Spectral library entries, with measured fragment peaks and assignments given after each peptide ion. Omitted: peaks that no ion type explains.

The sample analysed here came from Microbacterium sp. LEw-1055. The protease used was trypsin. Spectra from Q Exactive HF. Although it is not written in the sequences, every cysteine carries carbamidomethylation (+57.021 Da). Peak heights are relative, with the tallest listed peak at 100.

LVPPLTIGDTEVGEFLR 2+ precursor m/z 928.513
<pre>
{175.119, 42} = y1
{183.149, 48} = internal PL-CO
{185.164, 21} = a2
{211.143, 17} = internal PL
{213.160, 14} = b2
{294.184, 12} = internal VPP
{308.197, 38} = internal PPL
{312.192, 14} = internal PLT
{409.243, 43} = internal PPLT
{621.341, 12} = y5
{720.406, 15} = y6
{950.495, 39} = y8
{1122.542, 100} = y10
{1235.623, 17} = y11
{1236.622, 20} = y11 iso1
{1336.673, 39} = y12
</pre>
ID confidence: confident

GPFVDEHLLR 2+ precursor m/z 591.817
<pre>
{86.097, 13} = imm L/I
{110.072, 13} = imm H
{120.081, 45} = imm F
{127.087, 100} = a2
{155.082, 92} = b2
{175.119, 35} = y1
{217.133, 13} = internal PF-CO
{245.127, 4} = internal PF
{274.155, 6} = a3
{302.149, 31} = b3
{382.134, 4} = internal DEH
{401.287, 13} = y3
{538.343, 23} = y4
{667.388, 28} = y5
{782.416, 47} = y6
{881.483, 28} = y7
{1028.550, 16} = y8
</pre>
ID confidence: confident

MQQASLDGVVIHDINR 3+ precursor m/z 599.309
<pre>
{175.119, 30} = y1
{260.107, 73} = b2
{402.245, 29} = y3
{517.272, 28} = y4
{654.331, 100} = y5
{767.414, 27} = y6
{866.479, 32} = y7
{1022.579, 31} = y9
</pre>
ID confidence: confident